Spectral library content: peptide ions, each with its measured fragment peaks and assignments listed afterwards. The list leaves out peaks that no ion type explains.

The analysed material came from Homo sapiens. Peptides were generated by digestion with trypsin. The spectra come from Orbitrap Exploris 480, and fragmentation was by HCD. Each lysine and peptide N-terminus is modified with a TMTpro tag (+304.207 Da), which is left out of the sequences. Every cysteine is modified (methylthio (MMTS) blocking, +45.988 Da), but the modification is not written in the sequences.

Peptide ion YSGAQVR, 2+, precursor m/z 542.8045
peak_mz: 112.087 | RelativeIntensity: 0.14 | assignment: immonium R-NH3 / peak_mz: 136.076 | RelativeIntensity: 0.18 | assignment: immonium Y / peak_mz: 158.093 | RelativeIntensity: 0.33 | assignment: y1-NH3 / peak_mz: 175.119 | RelativeIntensity: 1.00 | assignment: y1 /
peak_mz: 257.161 | RelativeIntensity: 0.17 | assignment: y2-NH3 / peak_mz: 305.215 | RelativeIntensity: 0.33 | assignment: intact tag / peak_mz: 344.157 | RelativeIntensity: 0.12 | assignment: internal SGAQ / peak_mz: 468.278 | RelativeIntensity: 0.12 | assignment: b1 /
peak_mz: 530.304 | RelativeIntensity: 0.11 | assignment: y5 / peak_mz: 612.335 | RelativeIntensity: 0.29 | assignment: b3 / peak_mz: 617.337 | RelativeIntensity: 0.12 | assignment: y6 / peak_mz: 683.368 | RelativeIntensity: 0.26 | assignment: b4 /
peak_mz: 811.428 | RelativeIntensity: 0.18 | assignment: b5
Est. probability: 99%

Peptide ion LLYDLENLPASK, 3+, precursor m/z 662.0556
peak_mz: 136.076 | RelativeIntensity: 0.23 | assignment: immonium Y / peak_mz: 141.103 | RelativeIntensity: 0.18 | assignment: internal PA-CO / peak_mz: 169.097 | RelativeIntensity: 0.14 | assignment: internal PA / peak_mz: 200.140 | RelativeIntensity: 0.05 | assignment: internal NL-CO /
peak_mz: 228.135 | RelativeIntensity: 0.05 | assignment: internal NL / peak_mz: 243.134 | RelativeIntensity: 0.07 | assignment: internal LE / peak_mz: 279.098 | RelativeIntensity: 0.08 | assignment: internal YD / peak_mz: 305.215 | RelativeIntensity: 0.16 | assignment: intact tag /
peak_mz: 353.725 | RelativeIntensity: 0.11 | assignment: y4(2+) / peak_mz: 390.304 | RelativeIntensity: 0.07 | assignment: a1 / peak_mz: 392.183 | RelativeIntensity: 0.06 | assignment: internal LYD / peak_mz: 418.299 | RelativeIntensity: 0.29 | assignment: b1 /
peak_mz: 451.321 | RelativeIntensity: 0.23 | assignment: y1 / peak_mz: 531.383 | RelativeIntensity: 0.37 | assignment: b2 / peak_mz: 538.352 | RelativeIntensity: 0.32 | assignment: y2 / peak_mz: 591.377 | RelativeIntensity: 0.05 | assignment: y3-H2O /
peak_mz: 609.390 | RelativeIntensity: 0.32 | assignment: y3 / peak_mz: 694.447 | RelativeIntensity: 0.19 | assignment: b3 / peak_mz: 706.443 | RelativeIntensity: 0.52 | assignment: y4 / peak_mz: 809.473 | RelativeIntensity: 1.00 | assignment: b4 /
peak_mz: 894.564 | RelativeIntensity: 0.05 | assignment: a5 / peak_mz: 922.559 | RelativeIntensity: 0.17 | assignment: b5 / peak_mz: 1051.599 | RelativeIntensity: 0.14 | assignment: b6 / peak_mz: 1165.644 | RelativeIntensity: 0.06 | assignment: b7
Est. probability: 99%

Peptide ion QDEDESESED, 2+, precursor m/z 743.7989
peak_mz: 189.087 | RelativeIntensity: 0.59 | assignment: internal ES-CO / peak_mz: 199.071 | RelativeIntensity: 0.57 | assignment: internal ES-H2O / peak_mz: 217.082 | RelativeIntensity: 0.80 | assignment: internal ES / peak_mz: 245.077 | RelativeIntensity: 1.00 | assignment: y2-H2O /
peak_mz: 433.273 | RelativeIntensity: 0.57 | assignment: b1 / peak_mz: 548.299 | RelativeIntensity: 0.62 | assignment: b2 / peak_mz: 677.343 | RelativeIntensity: 0.75 | assignment: b3 / peak_mz: 792.371 | RelativeIntensity: 0.97 | assignment: b4 /
peak_mz: 893.419 | RelativeIntensity: 0.20 | assignment: a5 / peak_mz: 921.412 | RelativeIntensity: 0.41 | assignment: b5 / peak_mz: 990.434 | RelativeIntensity: 0.37 | assignment: b6-H2O / peak_mz: 1137.492 | RelativeIntensity: 0.18 | assignment: b7
Est. probability: 99%

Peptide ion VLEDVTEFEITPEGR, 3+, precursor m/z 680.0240
peak_mz: 120.081 | RelativeIntensity: 0.53 | assignment: immonium F / peak_mz: 175.119 | RelativeIntensity: 0.10 | assignment: y1 / peak_mz: 199.108 | RelativeIntensity: 0.07 | assignment: internal TP / peak_mz: 203.103 | RelativeIntensity: 0.08 | assignment: internal TE-CO /
peak_mz: 215.139 | RelativeIntensity: 0.08 | assignment: internal IT / peak_mz: 227.103 | RelativeIntensity: 0.09 | assignment: internal PE / peak_mz: 231.098 | RelativeIntensity: 0.10 | assignment: internal TE / peak_mz: 232.141 | RelativeIntensity: 0.26 | assignment: y2 /
peak_mz: 245.077 | RelativeIntensity: 0.05 | assignment: internal ED / peak_mz: 249.124 | RelativeIntensity: 0.15 | assignment: internal EF-CO / peak_mz: 277.119 | RelativeIntensity: 0.12 | assignment: internal EF / peak_mz: 305.215 | RelativeIntensity: 0.07 | assignment: intact tag /
peak_mz: 358.161 | RelativeIntensity: 0.05 | assignment: internal LED / peak_mz: 376.289 | RelativeIntensity: 0.07 | assignment: a1 / peak_mz: 404.283 | RelativeIntensity: 0.39 | assignment: b1 / peak_mz: 441.209 | RelativeIntensity: 0.16 | assignment: y4-NH3 /
peak_mz: 458.236 | RelativeIntensity: 0.34 | assignment: y4 / peak_mz: 517.367 | RelativeIntensity: 0.28 | assignment: b2 / peak_mz: 559.284 | RelativeIntensity: 0.30 | assignment: y5 / peak_mz: 646.410 | RelativeIntensity: 0.27 | assignment: b3 /
peak_mz: 672.368 | RelativeIntensity: 0.38 | assignment: y6 / peak_mz: 761.437 | RelativeIntensity: 1.00 | assignment: b4 / peak_mz: 783.398 | RelativeIntensity: 0.06 | assignment: y7-H2O / peak_mz: 801.410 | RelativeIntensity: 0.23 | assignment: y7 /
peak_mz: 860.506 | RelativeIntensity: 0.14 | assignment: b5 / peak_mz: 943.543 | RelativeIntensity: 0.12 | assignment: b6-H2O / peak_mz: 948.479 | RelativeIntensity: 0.21 | assignment: y8 / peak_mz: 961.552 | RelativeIntensity: 0.07 | assignment: b6 /
peak_mz: 1077.523 | RelativeIntensity: 0.06 | assignment: y9 / peak_mz: 1090.597 | RelativeIntensity: 0.08 | assignment: b7 / peak_mz: 1178.572 | RelativeIntensity: 0.06 | assignment: y10
Est. probability: 99%

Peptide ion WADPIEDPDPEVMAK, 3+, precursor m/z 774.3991
peak_mz: 183.149 | RelativeIntensity: 0.21 | assignment: internal PI-CO / peak_mz: 185.093 | RelativeIntensity: 0.14 | assignment: internal DP-CO / peak_mz: 199.108 | RelativeIntensity: 0.27 | assignment: internal PE-CO / peak_mz: 211.145 | RelativeIntensity: 0.12 | assignment: internal PI /
peak_mz: 213.087 | RelativeIntensity: 0.41 | assignment: internal DP / peak_mz: 227.103 | RelativeIntensity: 0.58 | assignment: internal PE / peak_mz: 229.119 | RelativeIntensity: 0.07 | assignment: internal EV / peak_mz: 305.215 | RelativeIntensity: 0.24 | assignment: intact tag /
peak_mz: 326.171 | RelativeIntensity: 0.20 | assignment: internal DPI / peak_mz: 328.114 | RelativeIntensity: 0.11 | assignment: internal DPD / peak_mz: 439.183 | RelativeIntensity: 0.08 | assignment: internal PDPE / peak_mz: 451.320 | RelativeIntensity: 0.46 | assignment: y1 /
peak_mz: 455.213 | RelativeIntensity: 0.06 | assignment: internal DPIE / peak_mz: 463.298 | RelativeIntensity: 0.09 | assignment: a1 / peak_mz: 491.294 | RelativeIntensity: 0.24 | assignment: b1 / peak_mz: 522.357 | RelativeIntensity: 0.42 | assignment: y2 /
peak_mz: 562.330 | RelativeIntensity: 0.12 | assignment: b2 / peak_mz: 653.397 | RelativeIntensity: 0.49 | assignment: y3 / peak_mz: 677.359 | RelativeIntensity: 1.00 | assignment: b3 / peak_mz: 752.466 | RelativeIntensity: 0.20 | assignment: y4 /
peak_mz: 887.494 | RelativeIntensity: 0.10 | assignment: b5 / peak_mz: 978.561 | RelativeIntensity: 0.09 | assignment: y6 / peak_mz: 1016.543 | RelativeIntensity: 0.12 | assignment: b6 / peak_mz: 1131.564 | RelativeIntensity: 0.13 | assignment: b7
Est. probability: 99%